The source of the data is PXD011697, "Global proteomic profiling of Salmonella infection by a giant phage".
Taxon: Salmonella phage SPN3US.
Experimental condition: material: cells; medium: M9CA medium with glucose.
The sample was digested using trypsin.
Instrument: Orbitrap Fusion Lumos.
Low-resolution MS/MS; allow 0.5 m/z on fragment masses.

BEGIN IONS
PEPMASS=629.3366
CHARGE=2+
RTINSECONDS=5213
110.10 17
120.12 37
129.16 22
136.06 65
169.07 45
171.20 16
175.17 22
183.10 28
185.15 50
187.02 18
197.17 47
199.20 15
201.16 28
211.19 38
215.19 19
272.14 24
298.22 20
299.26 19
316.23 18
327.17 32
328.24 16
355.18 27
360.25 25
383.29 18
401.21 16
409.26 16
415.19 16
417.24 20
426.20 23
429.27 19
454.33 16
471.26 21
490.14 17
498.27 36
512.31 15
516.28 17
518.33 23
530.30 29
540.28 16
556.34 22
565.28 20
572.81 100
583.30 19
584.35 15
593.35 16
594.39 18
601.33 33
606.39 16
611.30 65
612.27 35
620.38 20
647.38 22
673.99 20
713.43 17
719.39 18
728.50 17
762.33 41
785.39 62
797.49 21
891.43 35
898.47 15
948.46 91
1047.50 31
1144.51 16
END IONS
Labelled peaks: 175.17 is y1+; 272.14 is y2+; 518.33 is y4+; 647.38 is y5+; 762.33 is y6+; 948.46 is y7+; 1047.50 is y8+; 1144.51 is y9+; 572.81 is y9++; 211.19 is b2+; 611.30 is b5+; 593.35 is b5-H2O+; 183.10 is a2+; 583.30 is a5+; 620.38 is precursor-H2O++; 120.12 is Imm-F
Call: IPVWDEFVPR (0.50); or LPVWDEFVPR (0.50)
The sequence fits with Ile and with Leu.
Measured neutral mass: 1256.659 Da